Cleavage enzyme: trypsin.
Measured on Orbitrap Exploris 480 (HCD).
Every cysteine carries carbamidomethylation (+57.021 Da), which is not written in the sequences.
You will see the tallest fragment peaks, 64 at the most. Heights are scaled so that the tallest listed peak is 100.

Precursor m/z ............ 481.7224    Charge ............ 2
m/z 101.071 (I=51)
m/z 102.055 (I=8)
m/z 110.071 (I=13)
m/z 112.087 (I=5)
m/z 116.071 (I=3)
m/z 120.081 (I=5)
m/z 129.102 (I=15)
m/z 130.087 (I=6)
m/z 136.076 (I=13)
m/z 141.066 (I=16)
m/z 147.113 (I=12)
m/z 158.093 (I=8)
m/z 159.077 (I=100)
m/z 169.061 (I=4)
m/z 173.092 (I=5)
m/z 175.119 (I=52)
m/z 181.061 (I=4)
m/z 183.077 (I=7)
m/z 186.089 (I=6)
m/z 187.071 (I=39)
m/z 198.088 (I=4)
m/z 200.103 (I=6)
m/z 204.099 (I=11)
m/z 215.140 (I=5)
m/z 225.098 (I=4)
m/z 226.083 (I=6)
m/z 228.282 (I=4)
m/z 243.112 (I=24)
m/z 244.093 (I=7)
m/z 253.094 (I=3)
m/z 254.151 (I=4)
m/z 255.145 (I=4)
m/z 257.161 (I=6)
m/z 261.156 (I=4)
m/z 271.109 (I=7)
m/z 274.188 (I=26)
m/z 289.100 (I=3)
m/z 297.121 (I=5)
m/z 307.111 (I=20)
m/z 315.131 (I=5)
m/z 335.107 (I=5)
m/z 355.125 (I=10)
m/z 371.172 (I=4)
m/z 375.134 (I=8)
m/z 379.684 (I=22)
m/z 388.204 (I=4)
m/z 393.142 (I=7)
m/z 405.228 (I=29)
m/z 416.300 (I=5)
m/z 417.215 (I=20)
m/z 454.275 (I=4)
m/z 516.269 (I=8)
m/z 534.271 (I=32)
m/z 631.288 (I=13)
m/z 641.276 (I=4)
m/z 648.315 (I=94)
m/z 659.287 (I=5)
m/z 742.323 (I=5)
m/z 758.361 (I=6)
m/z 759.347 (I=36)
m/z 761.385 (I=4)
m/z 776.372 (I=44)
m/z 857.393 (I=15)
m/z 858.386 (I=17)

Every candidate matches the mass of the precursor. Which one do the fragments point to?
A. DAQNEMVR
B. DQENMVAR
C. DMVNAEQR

Option A, DAQNEMVR. The b and y ion matches total 8 for A, 2 for B and 1 for C.

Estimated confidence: 99%
Annotated peaks:
175.119,y1
274.188,y2
405.228,y3
534.271,y4
648.315,y5
776.372,y6
187.071,b2
315.131,b3
158.093,y1-17
257.161,y2-17
388.204,y3-17
631.288,y5-17
758.361,y6-18
759.347,y6-17
379.684,y6-18(2+)
169.061,b2-18
297.121,b3-18
159.077,a2
200.103,int(AQ)
226.083,int(NE-18)
244.093,int(NE)
375.134,int(NEM)
101.071,Q immonium
102.055,E immonium
112.087,R-17 immonium